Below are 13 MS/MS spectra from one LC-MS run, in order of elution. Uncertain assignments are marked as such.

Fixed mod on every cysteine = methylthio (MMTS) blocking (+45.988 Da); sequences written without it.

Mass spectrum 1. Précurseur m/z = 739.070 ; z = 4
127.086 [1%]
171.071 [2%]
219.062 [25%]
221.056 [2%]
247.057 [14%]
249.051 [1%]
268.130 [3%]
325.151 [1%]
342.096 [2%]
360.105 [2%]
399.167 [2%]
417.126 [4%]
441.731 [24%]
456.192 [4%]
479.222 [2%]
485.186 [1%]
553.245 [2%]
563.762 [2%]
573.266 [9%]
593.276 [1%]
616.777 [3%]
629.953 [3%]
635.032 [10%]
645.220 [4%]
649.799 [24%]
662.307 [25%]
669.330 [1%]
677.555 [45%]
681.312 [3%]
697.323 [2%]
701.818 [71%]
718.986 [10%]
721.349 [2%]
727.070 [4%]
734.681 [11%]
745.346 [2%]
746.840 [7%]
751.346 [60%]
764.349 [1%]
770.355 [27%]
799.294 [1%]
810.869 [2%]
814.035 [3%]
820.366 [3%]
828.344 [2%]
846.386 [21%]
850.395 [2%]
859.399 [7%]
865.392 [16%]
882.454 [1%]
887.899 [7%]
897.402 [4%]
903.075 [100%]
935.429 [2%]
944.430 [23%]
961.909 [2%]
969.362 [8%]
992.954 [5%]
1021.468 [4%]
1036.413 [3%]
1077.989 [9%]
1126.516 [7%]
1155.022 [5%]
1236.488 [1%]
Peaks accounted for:
- 219.062: a_2
- 247.057: b_2
- 268.130: int(PP[Oxidation]G)
- 325.151: int(GPP[Oxidation]G)
- 342.096: b_3-H2O
- 360.105: b_3
- 399.167: int(P[Oxidation]GPM)
- 417.126: b_4
- 441.731: y_9^2
- 456.192: int(P[Oxidation]GPMG)
- 479.222: y_14^3
- 553.245: int(PP[Oxidation]GPMG)
- 573.266: y_17^3
- 593.276: y_12^2
- 629.953: y_19^3
- 645.220: b_6
- 649.799: y_13^2
- 662.307: y_20^3
- 669.330: y_7
- 677.555: y_28^4
- 681.312: y_21^3
- 701.818: y_29^4
- 746.840: y_15^2
- 751.346: y_23^3
- 770.355: y_24^3
- 799.294: b_8
- 810.869: y_16^2
- 814.035: y_25^3
- 828.344: b_17^2
- 846.386: y_26^3
- 850.395: y_17-H2O^2
- 859.399: y_17^2
- 865.392: y_27^3
- 882.454: y_9
- 887.899: y_18^2
- 903.075: y_28^3
- 935.429: y_29^3
- 944.430: y_19^2
- 969.362: b_10
- 992.954: y_20^2
- 1021.468: y_21^2
- 1036.413: b_21^2
- 1077.989: y_22^2
- 1126.516: y_23^2
- 1155.022: y_24^2
- 1236.488: b_13
Possible identities:
- CPP[Oxidation]GPMGPP[Oxidation]GPP[Oxidation]GPQGHP[Oxidation]GMDGRP[Oxidation]GGP[Oxidation]GPR (prob. 65%)

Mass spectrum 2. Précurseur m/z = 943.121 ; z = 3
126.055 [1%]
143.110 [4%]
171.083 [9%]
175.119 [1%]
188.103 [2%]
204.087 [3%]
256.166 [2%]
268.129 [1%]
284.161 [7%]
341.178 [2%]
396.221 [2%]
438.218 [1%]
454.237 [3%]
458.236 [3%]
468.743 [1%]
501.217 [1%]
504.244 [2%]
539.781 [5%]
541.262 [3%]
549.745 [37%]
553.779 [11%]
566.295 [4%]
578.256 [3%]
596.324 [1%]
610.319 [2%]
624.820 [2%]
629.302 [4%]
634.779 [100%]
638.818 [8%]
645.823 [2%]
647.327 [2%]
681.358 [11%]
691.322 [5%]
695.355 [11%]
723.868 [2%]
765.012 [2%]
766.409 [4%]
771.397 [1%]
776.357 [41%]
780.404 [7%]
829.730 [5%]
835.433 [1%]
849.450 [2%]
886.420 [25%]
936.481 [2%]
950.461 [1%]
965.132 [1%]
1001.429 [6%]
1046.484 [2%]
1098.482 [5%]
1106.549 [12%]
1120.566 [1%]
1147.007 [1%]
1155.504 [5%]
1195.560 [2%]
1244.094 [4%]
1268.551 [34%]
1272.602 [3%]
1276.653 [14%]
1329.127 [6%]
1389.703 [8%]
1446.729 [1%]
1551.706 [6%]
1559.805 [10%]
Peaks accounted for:
- 175.119: y_1
- 256.166: a_3
- 268.129: int(P[Oxidation]GP)
- 284.161: b_3
- 458.236: y_4
- 501.217: y_10^2
- 541.262: int(P[Oxidation]GVDGV)
- 549.745: y_11^2
- 566.295: int(P[Oxidation]GPP[Oxidation]GK)
- 578.256: y_12^2
- 629.302: y_6
- 634.779: y_13^2
- 691.322: y_14^2
- 695.355: b_15^2
- 723.868: b_16^2
- 771.397: b_17-H2O^2
- 776.357: y_16^2
- 780.404: b_17^2
- 849.450: b_9
- 886.420: y_28^3
- 1001.429: y_10
- 1046.484: y_22^2
- 1098.482: y_11
- 1120.566: b_12
- 1155.504: y_12
- 1195.560: y_25^2
- 1244.094: y_26^2
- 1268.551: y_13
- 1272.602: y_27^2
- 1276.653: b_14
- 1329.127: y_28^2
- 1389.703: b_15
- 1446.729: b_16
- 1551.706: y_16
- 1559.805: b_17
Possible identities:
- GLP[Oxidation]GPP[Oxidation]GKP[Oxidation]GVDGVP[Oxidation]GLP[Oxidation]GPP[Oxidation]GSDGNPGER (prob. 70%)

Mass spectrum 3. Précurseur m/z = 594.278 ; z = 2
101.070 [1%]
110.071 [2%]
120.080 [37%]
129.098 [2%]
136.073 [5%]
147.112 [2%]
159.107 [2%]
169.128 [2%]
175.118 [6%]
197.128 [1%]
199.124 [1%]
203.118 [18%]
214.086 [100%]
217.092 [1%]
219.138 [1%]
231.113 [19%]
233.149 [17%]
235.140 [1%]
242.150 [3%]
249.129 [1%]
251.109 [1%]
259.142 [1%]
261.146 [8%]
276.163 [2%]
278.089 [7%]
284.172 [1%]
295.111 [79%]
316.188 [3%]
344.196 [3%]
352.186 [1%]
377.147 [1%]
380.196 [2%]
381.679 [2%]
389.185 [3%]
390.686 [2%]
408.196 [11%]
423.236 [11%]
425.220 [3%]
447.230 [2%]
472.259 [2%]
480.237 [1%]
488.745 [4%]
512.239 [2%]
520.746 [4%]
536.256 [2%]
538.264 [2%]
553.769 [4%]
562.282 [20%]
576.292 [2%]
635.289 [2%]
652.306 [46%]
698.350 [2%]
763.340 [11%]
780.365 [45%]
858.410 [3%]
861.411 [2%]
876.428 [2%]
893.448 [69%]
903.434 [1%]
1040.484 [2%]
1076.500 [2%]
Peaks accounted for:
- 101.070: imm Q
- 120.080: imm F
- 175.118: y_1
- 231.113: b_2-CH4SO
- 242.150: int(IQ)
- 259.142: y_2-NH3
- 276.163: y_2
- 295.111: b_2
- 344.196: b_3-CH4SO
- 377.147: int(GGDF)
- 381.679: y_7-H2O^2
- 389.185: int(M[Oxidation]IQ)
- 390.686: y_7^2
- 408.196: b_3
- 423.236: y_3
- 447.230: y_8^2
- 472.259: b_4-CH4SO
- 488.745: y_9-CH4SO^2
- 520.746: y_9^2
- 536.256: b_4
- 538.264: y_4
- 562.282: p-CH4SO^2
- 652.306: y_6
- 763.340: y_7-NH3
- 780.365: y_7
- 876.428: y_8-NH3
- 893.448: y_8
- 1040.484: y_9
Possible identities:
- FM[Oxidation]IQGGDFTR (prob. 99%)

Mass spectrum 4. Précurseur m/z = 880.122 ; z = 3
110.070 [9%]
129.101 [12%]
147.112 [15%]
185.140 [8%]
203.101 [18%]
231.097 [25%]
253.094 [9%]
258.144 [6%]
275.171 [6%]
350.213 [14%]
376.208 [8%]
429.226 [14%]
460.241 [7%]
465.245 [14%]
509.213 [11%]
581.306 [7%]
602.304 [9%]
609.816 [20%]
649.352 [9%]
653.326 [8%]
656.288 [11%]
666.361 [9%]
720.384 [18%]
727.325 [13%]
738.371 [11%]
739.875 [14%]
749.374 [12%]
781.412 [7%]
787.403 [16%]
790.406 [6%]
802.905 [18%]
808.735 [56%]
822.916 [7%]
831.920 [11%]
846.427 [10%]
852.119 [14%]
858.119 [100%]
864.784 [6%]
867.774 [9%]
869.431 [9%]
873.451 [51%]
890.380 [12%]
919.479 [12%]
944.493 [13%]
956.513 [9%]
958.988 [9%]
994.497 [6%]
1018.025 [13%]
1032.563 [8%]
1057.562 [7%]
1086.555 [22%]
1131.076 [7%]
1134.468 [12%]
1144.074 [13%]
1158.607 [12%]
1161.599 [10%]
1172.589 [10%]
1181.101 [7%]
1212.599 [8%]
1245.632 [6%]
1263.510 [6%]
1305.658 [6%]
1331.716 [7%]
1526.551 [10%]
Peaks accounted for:
- 110.070: imm H
- 129.101: y_1-H2O
- 147.112: y_1
- 203.101: int(TT)
- 253.094: int(HD)
- 258.144: y_2-NH3
- 275.171: y_2
- 350.213: b_3
- 429.226: y_8^2
- 460.241: b_8^2
- 465.245: b_4
- 581.306: b_10^2
- 602.304: b_5
- 609.816: b_11^2
- 649.352: y_6
- 653.326: y_12^2
- 666.361: b_12^2
- 720.384: y_7
- 738.371: y_14^2
- 739.875: b_13^2
- 749.374: b_6
- 790.406: b_14^2
- 802.905: y_15^2
- 808.735: y_22^3
- 831.920: b_15-H2O^2
- 846.427: y_23^3
- 858.119: p-CH4SO^3
- 873.451: p-H2O^3
- 919.479: b_8
- 944.493: y_18^2
- 956.513: y_9
- 958.988: b_17^2
- 994.497: b_18^2
- 1018.025: y_19^2
- 1032.563: b_9
- 1057.562: y_10
- 1086.555: y_20^2
- 1131.076: b_21^2
- 1144.074: y_21^2
- 1158.607: y_11
- 1161.599: b_10
- 1172.589: b_22-H2O^2
- 1212.599: y_22^2
- 1245.632: b_23^2
- 1305.658: y_12
- 1331.716: b_12
Possible identities:
- VIHDHFGIIEGLM[Oxidation]TTVHATTATQK with an M+2 precursor (prob. 99%)

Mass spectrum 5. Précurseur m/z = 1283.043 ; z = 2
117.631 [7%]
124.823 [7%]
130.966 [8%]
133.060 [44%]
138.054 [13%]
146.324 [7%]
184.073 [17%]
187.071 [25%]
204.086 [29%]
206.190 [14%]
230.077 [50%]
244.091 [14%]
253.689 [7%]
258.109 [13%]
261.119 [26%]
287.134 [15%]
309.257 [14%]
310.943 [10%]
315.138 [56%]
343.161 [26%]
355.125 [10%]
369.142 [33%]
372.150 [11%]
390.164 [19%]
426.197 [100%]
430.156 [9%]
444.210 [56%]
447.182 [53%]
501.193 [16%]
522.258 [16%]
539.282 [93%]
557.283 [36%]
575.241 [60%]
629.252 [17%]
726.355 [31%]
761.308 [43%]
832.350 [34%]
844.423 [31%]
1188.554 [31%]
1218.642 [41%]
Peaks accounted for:
- 133.060: y_1
- 187.071: y_2-NH3
- 230.077: b_2
- 244.091: y_3-NH3
- 258.109: int(EQ)
- 261.119: y_3
- 343.161: b_3
- 372.150: y_4-H2O
- 390.164: y_4
- 426.197: b_4-H2O
- 430.156: y_5-NH3
- 444.210: b_4
- 447.182: y_5
- 539.282: b_5-H2O
- 557.283: b_5
- 575.241: y_6
- 726.355: b_6-NH3
- 761.308: y_8
- 832.350: y_9
- 844.423: b_7
- 1188.554: b_11
Possible identities:
- DNLTLWTSDAAADDQDAGEQGEGAN with an M+1 precursor (prob. 99%)

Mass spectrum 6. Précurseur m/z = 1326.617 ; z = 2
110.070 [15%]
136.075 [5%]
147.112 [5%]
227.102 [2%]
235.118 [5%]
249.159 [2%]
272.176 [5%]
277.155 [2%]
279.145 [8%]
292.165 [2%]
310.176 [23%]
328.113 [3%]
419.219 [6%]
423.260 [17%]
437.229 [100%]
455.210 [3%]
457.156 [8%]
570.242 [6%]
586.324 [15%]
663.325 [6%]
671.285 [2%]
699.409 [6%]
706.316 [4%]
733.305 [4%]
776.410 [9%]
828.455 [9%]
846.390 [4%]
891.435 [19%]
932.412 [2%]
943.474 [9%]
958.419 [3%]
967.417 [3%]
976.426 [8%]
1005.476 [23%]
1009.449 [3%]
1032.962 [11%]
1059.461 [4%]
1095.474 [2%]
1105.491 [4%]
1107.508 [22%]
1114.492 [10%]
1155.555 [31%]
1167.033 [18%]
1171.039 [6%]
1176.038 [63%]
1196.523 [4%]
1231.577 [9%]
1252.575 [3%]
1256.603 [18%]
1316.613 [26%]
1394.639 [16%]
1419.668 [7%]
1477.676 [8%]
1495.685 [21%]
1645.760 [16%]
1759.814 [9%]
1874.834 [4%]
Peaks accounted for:
- 110.070: imm H
- 136.075: imm Y
- 147.112: y_1
- 227.102: int(PE)
- 235.118: int(HP)
- 249.159: int(LY-CO)
- 272.176: a_2
- 277.155: int(LY)
- 292.165: y_2-H2O
- 310.176: y_2
- 328.113: int(PDD)
- 419.219: b_3-H2O
- 423.260: y_3
- 437.229: b_3
- 455.210: int(PEID)
- 457.156: int(PDDE)
- 570.242: int(PDDEL)
- 586.324: y_4
- 663.325: b_5
- 699.409: y_5
- 733.305: int(PDDELY)
- 776.410: b_6
- 828.455: y_6
- 891.435: b_7
- 943.474: y_7
- 967.417: b_16-H2O^2
- 976.426: b_16^2
- 1005.476: b_8
- 1032.962: b_17^2
- 1105.491: b_18-H2O^2
- 1107.508: y_18^2
- 1114.492: b_18^2
- 1155.555: y_9
- 1167.033: y_19-H2O^2
- 1171.039: b_19^2
- 1176.038: y_19^2
- 1231.577: b_10
- 1252.575: b_20^2
- 1256.603: y_10
- 1316.613: p-H2O^2
- 1394.639: b_11
- 1419.668: y_11
- 1477.676: b_12-H2O
- 1495.685: b_12
- 1645.760: y_13
- 1759.814: y_14
- 1874.834: y_15
Possible identities:
- WIHPEIDNPEYTPDDELYLYK with an M+2 precursor (prob. 90%)

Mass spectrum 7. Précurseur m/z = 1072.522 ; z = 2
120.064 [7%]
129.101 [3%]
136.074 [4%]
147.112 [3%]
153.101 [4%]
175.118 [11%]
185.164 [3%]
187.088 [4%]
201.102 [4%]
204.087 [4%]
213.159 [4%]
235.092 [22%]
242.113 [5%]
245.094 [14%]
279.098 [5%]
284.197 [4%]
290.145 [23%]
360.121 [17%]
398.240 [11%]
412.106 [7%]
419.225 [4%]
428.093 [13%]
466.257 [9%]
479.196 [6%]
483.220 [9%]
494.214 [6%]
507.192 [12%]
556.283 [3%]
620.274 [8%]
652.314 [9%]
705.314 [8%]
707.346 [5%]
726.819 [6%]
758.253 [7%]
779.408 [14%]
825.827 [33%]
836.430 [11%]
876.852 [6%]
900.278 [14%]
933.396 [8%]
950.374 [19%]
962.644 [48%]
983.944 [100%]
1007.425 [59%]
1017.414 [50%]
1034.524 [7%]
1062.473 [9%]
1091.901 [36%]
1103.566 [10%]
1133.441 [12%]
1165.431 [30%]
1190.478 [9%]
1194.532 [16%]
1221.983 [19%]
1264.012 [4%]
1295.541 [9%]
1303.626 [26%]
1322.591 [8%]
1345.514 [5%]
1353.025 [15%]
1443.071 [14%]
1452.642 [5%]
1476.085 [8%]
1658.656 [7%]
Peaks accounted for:
- 129.101: y_1-H2O
- 147.112: y_1
- 185.164: a_2
- 213.159: b_2
- 284.197: b_3
- 419.225: y_5
- 705.314: y_8
- 707.346: b_6
- 1062.473: y_11-H2O
- 1194.532: y_13
- 1322.591: y_14
Possible identities:
- VIAEFM[Oxidation]IQGGDFINGDGTGGK with an M+2 precursor (prob. 70%)

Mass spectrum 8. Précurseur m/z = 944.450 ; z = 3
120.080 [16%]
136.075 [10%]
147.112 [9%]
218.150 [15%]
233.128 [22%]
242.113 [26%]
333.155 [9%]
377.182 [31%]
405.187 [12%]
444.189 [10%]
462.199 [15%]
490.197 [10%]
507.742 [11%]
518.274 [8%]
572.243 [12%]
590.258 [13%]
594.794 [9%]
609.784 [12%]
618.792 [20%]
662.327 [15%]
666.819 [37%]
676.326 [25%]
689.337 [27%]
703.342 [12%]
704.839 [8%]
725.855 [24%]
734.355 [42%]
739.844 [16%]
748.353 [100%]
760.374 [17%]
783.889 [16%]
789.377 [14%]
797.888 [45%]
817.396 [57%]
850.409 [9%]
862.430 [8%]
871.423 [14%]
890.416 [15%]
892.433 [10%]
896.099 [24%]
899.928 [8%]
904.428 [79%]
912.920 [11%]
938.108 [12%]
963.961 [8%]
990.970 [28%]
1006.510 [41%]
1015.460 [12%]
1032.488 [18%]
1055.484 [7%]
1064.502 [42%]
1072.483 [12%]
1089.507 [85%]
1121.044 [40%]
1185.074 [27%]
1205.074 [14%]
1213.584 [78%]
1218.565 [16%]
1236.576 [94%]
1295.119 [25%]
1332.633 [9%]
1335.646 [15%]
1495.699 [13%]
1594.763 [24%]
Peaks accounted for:
- 120.080: imm F
- 136.075: imm Y
- 147.112: y_1
- 218.150: y_2
- 242.113: b_3
- 333.155: int(FGQ)
- 377.182: int(NYV)
- 444.189: b_5-H2O
- 462.199: b_5
- 490.197: int(PDNY)
- 507.742: y_10-H2O^2
- 518.274: y_4
- 572.243: b_6-H2O
- 590.258: b_6
- 609.784: y_12-H2O^2
- 618.792: y_12^2
- 666.819: b_12^2
- 689.337: y_6
- 703.342: b_7
- 739.844: b_13-NH3^2
- 748.353: b_13^2
- 760.374: y_7
- 789.377: b_14-NH3^2
- 797.888: b_14^2
- 817.396: y_8
- 850.409: b_8
- 871.423: b_15^2
- 896.099: y_24^3
- 899.928: b_16^2
- 904.428: y_9
- 912.920: y_17^2
- 938.108: p-H2O^3
- 963.961: b_17^2
- 990.970: y_18^2
- 1006.510: b_9
- 1015.460: y_10-NH3
- 1032.488: y_10
- 1064.502: y_19^2
- 1072.483: y_11-NH3
- 1089.507: y_11
- 1121.044: y_20^2
- 1185.074: y_21^2
- 1213.584: y_22^2
- 1218.565: y_12-H2O
- 1236.576: y_12
- 1295.119: y_23^2
- 1332.633: b_12
- 1335.646: y_13
- 1495.699: b_13
- 1594.763: b_14
Possible identities:
- SGPYGQLFRPDNYVFGQSGAGNNWAK with an M+1 precursor (prob. 99%)

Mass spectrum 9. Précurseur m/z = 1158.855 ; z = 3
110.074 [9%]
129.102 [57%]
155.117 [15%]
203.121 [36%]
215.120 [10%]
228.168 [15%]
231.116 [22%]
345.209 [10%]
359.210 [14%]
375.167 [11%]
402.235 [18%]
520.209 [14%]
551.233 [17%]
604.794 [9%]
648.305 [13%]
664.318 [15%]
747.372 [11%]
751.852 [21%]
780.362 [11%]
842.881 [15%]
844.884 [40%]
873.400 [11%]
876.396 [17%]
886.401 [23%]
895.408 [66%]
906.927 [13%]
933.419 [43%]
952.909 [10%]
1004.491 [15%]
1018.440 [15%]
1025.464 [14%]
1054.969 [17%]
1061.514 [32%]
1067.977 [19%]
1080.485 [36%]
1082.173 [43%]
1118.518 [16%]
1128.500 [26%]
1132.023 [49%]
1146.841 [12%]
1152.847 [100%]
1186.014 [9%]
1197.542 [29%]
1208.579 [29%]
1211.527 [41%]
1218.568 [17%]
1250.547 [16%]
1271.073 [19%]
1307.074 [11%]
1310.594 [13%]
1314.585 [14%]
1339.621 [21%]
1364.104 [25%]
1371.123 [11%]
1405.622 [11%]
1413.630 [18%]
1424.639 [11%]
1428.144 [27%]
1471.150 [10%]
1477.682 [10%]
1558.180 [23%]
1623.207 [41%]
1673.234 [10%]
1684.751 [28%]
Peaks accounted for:
- 129.102: y_1-H2O
- 203.121: a_2
- 231.116: b_2
- 375.167: int(PYN)
- 520.209: b_5
- 604.794: y_11^2
- 906.927: y_16^2
- 952.909: b_17-NH3^2
- 1004.491: y_9
- 1018.440: b_18^2
- 1061.514: y_10
- 1067.977: b_19^2
- 1152.847: p-NH3^3
- 1208.579: y_11
- 1314.585: y_23^2
- 1339.621: y_12
- 1371.123: y_24^2
- 1428.144: y_25^2
- 1477.682: y_26^2
Possible identities:
- VMSSDVNLEDFHGETPYNVMFGPDICGPTKK with an M+1 precursor (prob. 90%)

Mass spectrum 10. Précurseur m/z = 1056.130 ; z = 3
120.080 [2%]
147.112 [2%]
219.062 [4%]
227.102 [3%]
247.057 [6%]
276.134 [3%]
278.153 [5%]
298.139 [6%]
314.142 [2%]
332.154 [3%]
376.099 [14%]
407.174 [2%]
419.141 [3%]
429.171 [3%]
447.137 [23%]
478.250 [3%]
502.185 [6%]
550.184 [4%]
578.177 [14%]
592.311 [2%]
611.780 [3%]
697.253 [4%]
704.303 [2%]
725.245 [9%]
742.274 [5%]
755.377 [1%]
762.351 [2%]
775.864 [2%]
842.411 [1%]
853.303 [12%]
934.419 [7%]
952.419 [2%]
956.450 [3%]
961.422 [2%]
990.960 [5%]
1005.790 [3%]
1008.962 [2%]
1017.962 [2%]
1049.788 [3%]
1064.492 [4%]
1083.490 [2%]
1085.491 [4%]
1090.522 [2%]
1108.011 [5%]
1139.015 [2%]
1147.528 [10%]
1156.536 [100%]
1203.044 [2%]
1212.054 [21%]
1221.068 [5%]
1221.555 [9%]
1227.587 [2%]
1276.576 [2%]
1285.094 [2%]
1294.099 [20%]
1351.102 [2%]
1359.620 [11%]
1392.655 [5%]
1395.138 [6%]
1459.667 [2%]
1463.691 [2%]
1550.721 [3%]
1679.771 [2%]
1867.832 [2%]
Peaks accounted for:
- 120.080: imm F
- 147.112: y_1
- 219.062: a_2
- 227.102: int(PE)
- 247.057: b_2
- 276.134: int(FQ)
- 278.153: y_2
- 298.139: int(PEA)
- 376.099: b_3
- 407.174: int(MFQ)
- 419.141: a_4
- 447.137: b_4
- 550.184: a_5
- 578.177: b_5
- 592.311: y_5
- 611.780: y_10^2
- 697.253: a_6
- 704.303: int(PEAMFQ)
- 725.245: b_6
- 755.377: y_6
- 775.864: y_14^2
- 842.411: y_7
- 853.303: b_7
- 934.419: y_17^2
- 956.450: y_8
- 990.960: y_18^2
- 1005.790: y_27^3
- 1049.788: p-NH3^3
- 1064.492: y_19^2
- 1085.491: y_9
- 1108.011: y_20^2
- 1147.528: y_21-H2O^2
- 1156.536: y_21^2
- 1212.054: y_22-NH3^2
- 1285.094: y_23-H2O^2
- 1294.099: y_23^2
- 1351.102: y_24-NH3^2
- 1359.620: y_24^2
- 1392.655: y_12
- 1395.138: y_25^2
- 1459.667: y_26^2
- 1463.691: y_13
- 1550.721: y_14
- 1679.771: y_15
- 1867.832: y_17
Possible identities:
- CPEAMFQPSFLGMESAGIHENSYNSIMK with an M+2 precursor (prob. 99%)

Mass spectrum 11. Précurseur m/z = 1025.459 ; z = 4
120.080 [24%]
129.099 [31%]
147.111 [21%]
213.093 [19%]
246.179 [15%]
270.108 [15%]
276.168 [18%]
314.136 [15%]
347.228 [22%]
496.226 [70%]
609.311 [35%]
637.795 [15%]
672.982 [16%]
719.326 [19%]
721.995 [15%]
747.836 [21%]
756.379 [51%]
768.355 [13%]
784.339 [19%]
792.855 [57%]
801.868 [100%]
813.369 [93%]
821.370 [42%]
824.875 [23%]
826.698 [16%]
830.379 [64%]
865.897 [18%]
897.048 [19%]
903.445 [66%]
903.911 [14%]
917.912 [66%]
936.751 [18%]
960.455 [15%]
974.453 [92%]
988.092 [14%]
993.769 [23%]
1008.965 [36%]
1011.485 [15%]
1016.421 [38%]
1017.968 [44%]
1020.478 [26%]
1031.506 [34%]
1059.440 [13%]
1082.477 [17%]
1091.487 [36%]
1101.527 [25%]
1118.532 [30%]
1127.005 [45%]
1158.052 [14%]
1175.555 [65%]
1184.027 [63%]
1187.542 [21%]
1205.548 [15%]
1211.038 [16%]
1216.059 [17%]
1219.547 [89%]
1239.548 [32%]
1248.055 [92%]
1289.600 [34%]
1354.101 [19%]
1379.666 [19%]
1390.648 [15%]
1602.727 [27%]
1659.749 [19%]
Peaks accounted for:
- 120.080: imm F
- 147.111: y_1
- 246.179: y_2
- 270.108: int(GPD)
- 276.168: b_2
- 314.136: int(PDT)
- 347.228: y_3
- 496.226: y_4
- 609.311: y_5
- 637.795: b_10^2
- 719.326: b_11^2
- 747.836: b_12^2
- 756.379: y_6
- 792.855: y_14-H2O^2
- 801.868: y_14^2
- 813.369: b_21^3
- 821.370: y_15-H2O^2
- 824.875: b_14^2
- 830.379: y_15^2
- 865.897: y_16^2
- 903.445: y_7
- 917.912: b_15^2
- 936.751: b_25^3
- 974.453: b_16^2
- 993.769: b_27^3
- 1008.965: b_17-H2O^2
- 1017.968: b_17^2
- 1031.506: y_8
- 1082.477: b_18-H2O^2
- 1091.487: b_18^2
- 1118.532: y_9
- 1127.005: b_19^2
- 1175.555: y_10
- 1184.027: b_20^2
- 1211.038: b_21-NH3^2
- 1219.547: b_21^2
- 1239.548: b_22-NH3^2
- 1248.055: b_22^2
- 1289.600: y_11
- 1354.101: b_24^2
- 1390.648: y_12
- 1602.727: y_14
- 1659.749: y_15
Possible identities:
- FKDENFDLQHYGPGWLSM[Oxidation]ANAGPDTNGSQFFICTVK with an M+2 precursor (prob. 90%)

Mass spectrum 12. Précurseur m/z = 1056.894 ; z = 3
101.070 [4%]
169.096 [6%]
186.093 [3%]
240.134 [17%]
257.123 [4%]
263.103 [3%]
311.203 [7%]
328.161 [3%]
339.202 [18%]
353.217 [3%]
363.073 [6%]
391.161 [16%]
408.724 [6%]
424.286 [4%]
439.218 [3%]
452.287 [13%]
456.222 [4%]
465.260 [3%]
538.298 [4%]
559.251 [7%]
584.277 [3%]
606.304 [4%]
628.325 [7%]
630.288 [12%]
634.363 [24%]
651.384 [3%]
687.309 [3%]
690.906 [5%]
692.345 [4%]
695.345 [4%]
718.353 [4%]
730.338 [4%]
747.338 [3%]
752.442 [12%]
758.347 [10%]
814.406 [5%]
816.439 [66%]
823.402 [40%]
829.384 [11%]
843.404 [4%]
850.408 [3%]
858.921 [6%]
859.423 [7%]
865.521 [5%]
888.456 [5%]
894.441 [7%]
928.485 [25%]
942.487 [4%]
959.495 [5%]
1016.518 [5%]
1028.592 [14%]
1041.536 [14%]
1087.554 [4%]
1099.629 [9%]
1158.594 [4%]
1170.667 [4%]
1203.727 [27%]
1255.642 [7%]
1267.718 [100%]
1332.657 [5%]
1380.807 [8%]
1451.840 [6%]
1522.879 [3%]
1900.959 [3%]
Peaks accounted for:
- 101.070: imm Q
- 169.096: int(PA)
- 240.134: int(PAA)
- 257.123: int(QGA)
- 263.103: b_2
- 328.161: int(ANAA)
- 339.202: int(PAAV)
- 353.217: int(AALP)
- 391.161: b_3
- 408.724: y_7^2
- 452.287: int(PAAVL)
- 559.251: b_5
- 606.304: y_5
- 630.288: b_6
- 634.363: y_12^2
- 687.309: b_7
- 690.906: y_13^2
- 752.442: y_7-CH4SO
- 758.347: b_8
- 816.439: y_7
- 829.384: b_9
- 865.521: y_8-CH4SO
- 1028.592: y_9
- 1041.536: b_11
- 1099.629: y_10
- 1170.667: y_11
- 1203.727: y_12-CH4SO
- 1267.718: y_12
- 1332.657: b_13
- 1380.807: y_13
- 1451.840: y_14
- 1522.879: y_15
- 1900.959: b_20
Possible identities:
- FDQPAAGAAVLYQGANAAALPAAVLPLGNM[Oxidation]IR with an M+1 precursor (prob. 98%)

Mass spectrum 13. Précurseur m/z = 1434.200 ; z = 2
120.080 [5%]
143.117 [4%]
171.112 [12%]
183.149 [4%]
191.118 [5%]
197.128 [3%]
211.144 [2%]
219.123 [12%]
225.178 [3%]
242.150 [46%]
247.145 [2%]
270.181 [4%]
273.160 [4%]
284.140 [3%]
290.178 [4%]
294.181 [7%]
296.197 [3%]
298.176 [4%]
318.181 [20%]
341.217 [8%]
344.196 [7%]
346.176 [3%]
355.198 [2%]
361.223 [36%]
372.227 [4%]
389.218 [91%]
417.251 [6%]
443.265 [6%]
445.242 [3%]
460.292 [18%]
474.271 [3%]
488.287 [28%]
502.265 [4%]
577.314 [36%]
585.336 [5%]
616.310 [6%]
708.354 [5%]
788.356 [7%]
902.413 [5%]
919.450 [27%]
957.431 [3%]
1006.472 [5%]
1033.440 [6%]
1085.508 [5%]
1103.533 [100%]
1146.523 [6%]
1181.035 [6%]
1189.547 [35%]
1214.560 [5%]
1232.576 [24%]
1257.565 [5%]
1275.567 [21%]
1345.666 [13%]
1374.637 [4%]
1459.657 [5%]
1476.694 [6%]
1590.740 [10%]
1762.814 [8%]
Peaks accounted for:
- 120.080: imm F
- 143.117: a_2
- 171.112: b_2
- 183.149: int(PI-CO)
- 197.128: int(VP)
- 211.144: int(PI)
- 242.150: b_3
- 247.145: int(FV)
- 284.140: int(PW)
- 294.181: y_2
- 298.176: int(PIS)
- 318.181: int(VAF)
- 344.196: int(FVP)
- 355.198: int(PISG)
- 361.223: a_4
- 389.218: b_4
- 417.251: int(VAFV)
- 460.292: a_5
- 488.287: b_5
- 502.265: int(PISGF)
- 577.314: y_4
- 585.336: b_6
- 616.310: int(PISGFN)
- 708.354: y_5
- 902.413: y_7-NH3
- 919.450: y_7
- 1006.472: y_8
- 1103.533: y_9
- 1181.035: y_21-NH3^2
- 1189.547: y_21^2
- 1214.560: y_10-H2O
- 1232.576: y_10
- 1345.666: y_11
- 1476.694: y_12
- 1590.740: y_13
Possible identities:
- AVAFVPISGFNGDNMLEPSPNMPWFK with an M+2 precursor (prob. 99%)

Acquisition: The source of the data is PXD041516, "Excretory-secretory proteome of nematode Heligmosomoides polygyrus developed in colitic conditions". In terms of species, the sample is from Heligmosomoides polygyrus bakeri. The study compares the excretory-secretory proteins of Heligmosomoides polygyrus bakeri fourth-stage larvae, males and females, that developed in mice with dextran sulphate sodium-induced colitis or in untreated control mice. Larvae were collected six days after infection, cultured by sex, and their secreted proteins identified by LC-MS/MS. Recorded for this sample: material: excretory-secretory products; time: L4 stage (6 days post infection). The proteins underwent trypsin digestion. Instrument | LTQ Orbitrap Elite.